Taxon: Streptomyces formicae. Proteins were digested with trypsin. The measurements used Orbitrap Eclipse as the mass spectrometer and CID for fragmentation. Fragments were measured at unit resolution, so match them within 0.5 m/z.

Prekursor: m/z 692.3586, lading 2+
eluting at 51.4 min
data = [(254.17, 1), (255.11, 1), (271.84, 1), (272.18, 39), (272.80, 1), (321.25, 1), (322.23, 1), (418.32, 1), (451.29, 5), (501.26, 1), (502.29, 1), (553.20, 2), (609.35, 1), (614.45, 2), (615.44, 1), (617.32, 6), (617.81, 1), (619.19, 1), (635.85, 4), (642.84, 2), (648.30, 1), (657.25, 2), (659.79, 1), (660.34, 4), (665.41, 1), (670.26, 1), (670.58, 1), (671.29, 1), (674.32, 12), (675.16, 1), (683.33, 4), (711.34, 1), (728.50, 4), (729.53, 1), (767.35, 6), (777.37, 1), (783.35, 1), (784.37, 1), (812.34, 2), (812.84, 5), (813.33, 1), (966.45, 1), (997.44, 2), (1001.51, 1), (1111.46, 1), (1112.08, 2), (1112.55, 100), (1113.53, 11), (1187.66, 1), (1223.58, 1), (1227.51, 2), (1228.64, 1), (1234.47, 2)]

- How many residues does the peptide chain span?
  The peptide is 9 residues long.

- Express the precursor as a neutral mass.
  That works out to 1382.703 Da: (m/z − 1.00728) × 2.

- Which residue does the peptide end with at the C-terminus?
  Arginine [R].

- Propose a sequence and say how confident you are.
  1. (tmtpro)-LAYDTEDPR (0.90)

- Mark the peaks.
  272.18 → y2+
617.32 → y5+
683.33 → prec-H2O++
767.35 → b4+
1112.55 → b7+
1113.53 → b7+ 13C

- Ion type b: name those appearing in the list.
  b4 and b7.